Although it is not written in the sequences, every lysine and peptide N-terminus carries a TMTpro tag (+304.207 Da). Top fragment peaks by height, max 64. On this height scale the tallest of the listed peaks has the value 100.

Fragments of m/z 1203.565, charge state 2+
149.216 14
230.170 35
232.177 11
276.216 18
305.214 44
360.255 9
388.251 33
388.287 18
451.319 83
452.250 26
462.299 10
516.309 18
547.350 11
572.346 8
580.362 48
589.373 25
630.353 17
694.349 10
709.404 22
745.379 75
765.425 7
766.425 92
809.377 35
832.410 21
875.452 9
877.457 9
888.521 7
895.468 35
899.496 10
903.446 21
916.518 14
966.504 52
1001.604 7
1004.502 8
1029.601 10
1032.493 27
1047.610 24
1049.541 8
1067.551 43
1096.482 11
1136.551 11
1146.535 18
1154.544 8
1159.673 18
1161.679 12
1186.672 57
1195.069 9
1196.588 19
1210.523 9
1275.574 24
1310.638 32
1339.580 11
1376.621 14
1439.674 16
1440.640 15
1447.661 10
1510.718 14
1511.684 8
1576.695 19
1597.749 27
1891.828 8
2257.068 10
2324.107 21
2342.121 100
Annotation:
305.214: whole tag
451.319: y1
452.250: b1
516.309: b2-CH4SO
580.362: y2
630.353: b3-CH4SO
694.349: b3
709.404: y3
745.379: b4-CH4SO
766.425: y4
809.377: b4
832.410: b5-CH4SO
877.457: y5-H2O
895.468: y5
903.446: b6-CH4SO
966.504: y6
1032.493: b7-CH4SO
1049.541: y7-H2O
1067.551: y7
1096.482: b7
1146.535: b8-CH4SO
1196.588: y8
1210.523: b8
1275.574: b9-CH4SO
1310.638: y9
1339.580: b9
1376.621: b10-CH4SO
1439.674: y10
1447.661: b11-CH4SO
1510.718: y11
1576.695: b12-CH4SO
1597.749: y12
Interpretation: M(+15.99)QNDSAENETAEGEEK, 0.99
Modifications: oxidation on M1
Intensity explained: 62%
Backbone bonds with an ion: 14 of 15
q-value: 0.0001
From protein: Caldesmon 1 (Cald1, E9QA15)
Protein positions: 137-152
Organism: Mus musculus
Neutral mass: 2405.115 Da
Residues whose order the peaks leave open: Q2-N3

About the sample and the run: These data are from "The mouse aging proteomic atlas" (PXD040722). The sample derives from Mus musculus. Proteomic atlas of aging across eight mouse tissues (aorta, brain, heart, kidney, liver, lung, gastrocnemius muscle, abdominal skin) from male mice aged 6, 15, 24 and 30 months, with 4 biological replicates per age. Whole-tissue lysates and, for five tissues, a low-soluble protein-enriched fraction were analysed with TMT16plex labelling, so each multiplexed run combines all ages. Protease for the digest: trypsin. Measured on Orbitrap Fusion Lumos.